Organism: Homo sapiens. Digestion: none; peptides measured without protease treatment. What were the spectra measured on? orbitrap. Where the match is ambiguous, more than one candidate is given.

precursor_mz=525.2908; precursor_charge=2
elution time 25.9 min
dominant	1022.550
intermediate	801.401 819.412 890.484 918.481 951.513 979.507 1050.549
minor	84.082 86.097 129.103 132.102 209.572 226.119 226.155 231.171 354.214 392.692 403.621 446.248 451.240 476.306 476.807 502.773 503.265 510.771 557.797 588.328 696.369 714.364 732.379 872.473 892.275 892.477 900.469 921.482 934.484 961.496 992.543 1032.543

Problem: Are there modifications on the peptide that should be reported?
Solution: No modifications to list.

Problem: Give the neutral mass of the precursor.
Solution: 1048.567 Da [(m/z − 1.00728) × 2].

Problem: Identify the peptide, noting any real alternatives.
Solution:
  KPQPHSGSVL, very strong

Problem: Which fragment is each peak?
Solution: 801.401 b8-H2O; 819.412 b8; 890.484 a9; 918.481 b9; 900.469 b9-H2O; 84.082 Imm-K-NH3; 696.369 y7; 86.097 Imm-L/I; 354.214 b3; 732.379 b7; 132.102 y1; 921.482 y9; 588.328 b5; 226.155 b2; 231.171 y2; 714.364 b7-H2O

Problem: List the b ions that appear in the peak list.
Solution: b2, b3, b5, b7, b8 and b9.

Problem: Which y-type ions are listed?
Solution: y1, y2, y7 and y9.

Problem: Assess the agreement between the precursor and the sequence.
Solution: From the calculated m/z, 525.2905, an error of +0.5 ppm follows.

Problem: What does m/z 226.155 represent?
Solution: m/z 226.155 represents b2, namely the first 2 residues (KP), charge 1+.